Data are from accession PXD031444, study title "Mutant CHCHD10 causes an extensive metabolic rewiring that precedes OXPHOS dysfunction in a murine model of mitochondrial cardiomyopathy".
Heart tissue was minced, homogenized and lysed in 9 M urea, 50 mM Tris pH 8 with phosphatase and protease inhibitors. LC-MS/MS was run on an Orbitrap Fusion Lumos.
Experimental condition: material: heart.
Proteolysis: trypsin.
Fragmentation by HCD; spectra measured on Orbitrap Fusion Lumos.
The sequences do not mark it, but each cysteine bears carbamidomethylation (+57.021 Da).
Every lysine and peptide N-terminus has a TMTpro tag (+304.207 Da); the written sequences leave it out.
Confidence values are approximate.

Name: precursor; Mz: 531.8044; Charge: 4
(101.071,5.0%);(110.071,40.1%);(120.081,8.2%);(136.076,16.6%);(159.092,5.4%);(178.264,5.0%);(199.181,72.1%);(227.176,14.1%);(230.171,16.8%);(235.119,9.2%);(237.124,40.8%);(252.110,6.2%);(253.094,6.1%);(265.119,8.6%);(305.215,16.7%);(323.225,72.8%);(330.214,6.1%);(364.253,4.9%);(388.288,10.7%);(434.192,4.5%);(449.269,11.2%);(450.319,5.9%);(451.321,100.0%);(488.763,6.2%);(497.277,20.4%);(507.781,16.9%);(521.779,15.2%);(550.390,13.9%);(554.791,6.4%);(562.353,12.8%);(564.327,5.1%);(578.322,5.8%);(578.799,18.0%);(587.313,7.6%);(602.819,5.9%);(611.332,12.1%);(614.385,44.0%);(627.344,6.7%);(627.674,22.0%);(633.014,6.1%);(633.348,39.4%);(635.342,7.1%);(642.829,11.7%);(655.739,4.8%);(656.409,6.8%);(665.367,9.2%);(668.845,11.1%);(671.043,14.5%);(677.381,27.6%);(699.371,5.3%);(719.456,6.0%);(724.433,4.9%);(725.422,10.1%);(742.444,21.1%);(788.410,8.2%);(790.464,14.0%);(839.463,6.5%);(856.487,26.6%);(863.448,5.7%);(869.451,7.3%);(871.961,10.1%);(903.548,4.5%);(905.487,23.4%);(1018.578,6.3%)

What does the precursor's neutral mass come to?
2123.188 Da. Working: subtract the proton mass 1.00728 from the m/z, then multiply by 4.

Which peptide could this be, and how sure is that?
LLGSLDIDHNQYK, 99%

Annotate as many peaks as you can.
y1 = 451.321, y2 = 614.385, Imm-H = 110.071, y4 = 856.487, y3 = 742.444, y5^2 = 497.277, intact tag = 305.215, Imm-Y = 136.076, y7^2 = 611.332, y8^2 = 668.845, y3-17 = 725.422, y11-18^2 = 788.410, y4-17 = 839.463, y6^2 = 554.791, y5-17^2 = 488.763, y7-17^2 = 602.819, Imm-Q = 101.071, y3-18 = 724.433, b6 = 903.548

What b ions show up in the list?
b6.